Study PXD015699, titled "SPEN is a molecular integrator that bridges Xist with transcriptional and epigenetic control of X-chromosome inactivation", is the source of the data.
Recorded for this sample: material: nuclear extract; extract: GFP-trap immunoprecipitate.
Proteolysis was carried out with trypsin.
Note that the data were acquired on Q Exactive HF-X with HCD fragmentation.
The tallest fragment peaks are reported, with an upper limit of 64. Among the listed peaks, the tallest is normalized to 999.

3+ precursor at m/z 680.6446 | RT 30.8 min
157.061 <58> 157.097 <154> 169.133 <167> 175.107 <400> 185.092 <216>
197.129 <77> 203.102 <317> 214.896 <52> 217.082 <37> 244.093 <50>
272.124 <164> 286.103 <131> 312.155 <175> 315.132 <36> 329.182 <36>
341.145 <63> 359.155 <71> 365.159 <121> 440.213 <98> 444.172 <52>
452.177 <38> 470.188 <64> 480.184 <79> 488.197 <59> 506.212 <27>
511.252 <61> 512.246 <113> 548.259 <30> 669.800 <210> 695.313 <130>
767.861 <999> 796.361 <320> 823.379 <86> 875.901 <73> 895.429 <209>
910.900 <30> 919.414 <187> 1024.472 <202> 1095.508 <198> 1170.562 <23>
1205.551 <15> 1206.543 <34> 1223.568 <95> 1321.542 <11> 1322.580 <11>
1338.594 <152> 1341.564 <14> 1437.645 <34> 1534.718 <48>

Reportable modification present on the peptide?
No, none to report.

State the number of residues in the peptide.
Length: 19 residues.

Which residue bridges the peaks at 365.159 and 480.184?
The gap comes to 115.025. The residue that fits is aspartate (D), residue mass 115.027.

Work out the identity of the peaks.
365.16 [y3], 480.18 [y4], 695.31 [y6], 796.36 [y7], 895.43 [y8], 1024.47 [y9], 1095.51 [y10], 548.26 [y10^2+], 1223.57 [y11], 1338.59 [y12], 669.80 [y12^2+], 1534.72 [y14], 767.86 [y14^2+], 875.90 [y16^2+], 919.41 [y17^2+], 203.10 [b2], 506.21 [b5], 1205.55 [y11-H2O], 1206.54 [y11-NH3], 823.38 [y15-H2O^2+], 910.90 [y17-NH3^2+], 185.09 [b2-H2O], 272.12 [b3-H2O], 359.16 [b4-H2O], 488.20 [b5-H2O], 175.11 [a2], 169.13 [PV-CO internal], 197.13 [PV internal], 217.08 [SE internal], 244.09 [DQ internal], 312.16 [PVD internal], 315.13 [DQA internal], 440.21 [PVDQ internal], 444.17 [DQAE internal], 511.25 [PVDQA internal]

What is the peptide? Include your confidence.
TTSSEPVDQAEVTSKDCSR - confident